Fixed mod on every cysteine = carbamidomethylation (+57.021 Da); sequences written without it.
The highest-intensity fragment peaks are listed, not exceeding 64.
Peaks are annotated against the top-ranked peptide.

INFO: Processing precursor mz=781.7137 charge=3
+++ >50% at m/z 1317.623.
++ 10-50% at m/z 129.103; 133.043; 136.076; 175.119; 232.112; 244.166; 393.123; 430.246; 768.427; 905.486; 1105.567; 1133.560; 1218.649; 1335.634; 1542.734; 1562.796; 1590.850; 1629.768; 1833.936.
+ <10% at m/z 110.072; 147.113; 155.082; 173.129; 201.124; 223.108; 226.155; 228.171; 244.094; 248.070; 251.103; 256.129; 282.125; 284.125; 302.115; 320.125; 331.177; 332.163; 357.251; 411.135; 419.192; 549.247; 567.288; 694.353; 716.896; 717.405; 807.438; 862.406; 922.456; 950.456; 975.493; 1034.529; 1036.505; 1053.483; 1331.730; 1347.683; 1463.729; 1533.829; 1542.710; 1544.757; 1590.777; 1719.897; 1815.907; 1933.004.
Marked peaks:
147.113,y1 +K
244.166,y2 +P
357.251,y3 +L
768.427,y7
905.486,y8 +H
1034.529,y9 +E
1105.567,y10 +A
1218.649,y11 +L
1331.730,y12 +I
716.896,y13++ +T
1533.829,y14 +T
1590.850,y15 +G
1719.897,y16 +E
1833.936,y17 +N
1933.004,y18 +V
251.103,b2 +YS
411.135,b3 +C
129.103,y1-H2O
226.155,y2-H2O
393.123,b3-H2O
223.108,a2
110.072,imm. H
133.043,imm. C(cam)
136.076,imm. Y
First choice: YSCVNEGTTILAEHPQGELPK [0.99]
Modified residues: only the fixed ones; Theoretical neutral mass: 2342.1213 Da; Mass error: -0.8 ppm; Share of listed intensity explained: 44%; Bond coverage: 16 of 20; Protein match: Vesicle-associated membrane protein, putative (Tb05.6E7.260, Q57UB0); Position in protein: 5-25; Species: Trypanosoma brucei; Residues the ladder does not order: Y1-S2, P15-E18

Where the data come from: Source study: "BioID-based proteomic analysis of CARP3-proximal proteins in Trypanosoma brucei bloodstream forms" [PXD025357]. In terms of species, the sample is from Trypanosoma brucei. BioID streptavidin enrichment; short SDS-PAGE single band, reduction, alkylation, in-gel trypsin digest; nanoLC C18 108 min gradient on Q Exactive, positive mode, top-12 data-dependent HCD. Sample details: material: cells; time: bloodstream form. The protease used was trypsin. Data acquired on Q Exactive. Fragment peaks have been charge-reduced to 1+ wherever their charge could be determined.